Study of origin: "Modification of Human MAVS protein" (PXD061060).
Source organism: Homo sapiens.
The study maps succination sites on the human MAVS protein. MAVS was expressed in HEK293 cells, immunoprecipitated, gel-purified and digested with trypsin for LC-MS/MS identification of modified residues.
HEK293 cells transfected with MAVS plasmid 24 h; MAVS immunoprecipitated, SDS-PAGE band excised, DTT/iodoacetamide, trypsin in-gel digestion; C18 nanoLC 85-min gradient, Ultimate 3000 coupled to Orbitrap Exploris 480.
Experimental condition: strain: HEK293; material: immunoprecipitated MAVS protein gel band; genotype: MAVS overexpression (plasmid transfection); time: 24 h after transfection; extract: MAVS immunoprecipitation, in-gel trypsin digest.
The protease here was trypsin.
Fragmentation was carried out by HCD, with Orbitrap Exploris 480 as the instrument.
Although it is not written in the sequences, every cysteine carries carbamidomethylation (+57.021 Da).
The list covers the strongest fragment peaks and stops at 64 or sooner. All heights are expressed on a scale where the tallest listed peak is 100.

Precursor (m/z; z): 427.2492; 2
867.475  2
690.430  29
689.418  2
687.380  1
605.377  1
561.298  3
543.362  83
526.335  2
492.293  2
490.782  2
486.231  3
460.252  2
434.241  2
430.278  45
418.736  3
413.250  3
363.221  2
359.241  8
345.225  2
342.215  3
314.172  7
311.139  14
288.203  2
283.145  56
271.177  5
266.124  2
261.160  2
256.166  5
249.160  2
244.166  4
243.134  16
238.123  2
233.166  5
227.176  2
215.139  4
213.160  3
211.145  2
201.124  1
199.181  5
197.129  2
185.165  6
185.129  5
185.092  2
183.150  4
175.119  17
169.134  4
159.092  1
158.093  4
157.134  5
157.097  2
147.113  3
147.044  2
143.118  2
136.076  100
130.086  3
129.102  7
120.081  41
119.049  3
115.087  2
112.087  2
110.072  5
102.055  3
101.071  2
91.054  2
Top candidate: YFIAALR
Assignment confidence: 99%
Calculated mass: 852.4858 Da
Intensity explained: 78%
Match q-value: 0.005
Observed mass: 852.484 Da
Cleavage: one end was not made by the enzyme
Stretches of unproven order: none
Marked peaks:
112.087 → imm. R-NH3
120.081 → imm. F
136.076 → imm. Y
157.134 → int. IA-CO
158.093 → y1-NH3
175.119 → y1
185.129 → int. IA
233.166 → int. FI-CO
256.166 → int. IAA
261.160 → int. FI
271.177 → y2-NH3
283.145 → a2
288.203 → y2
311.139 → b2
342.215 → y3-NH3
359.241 → y3
413.250 → y4-NH3
418.736 → precursor-NH3++
430.278 → y4
526.335 → y5-NH3
543.362 → y5
690.430 → y6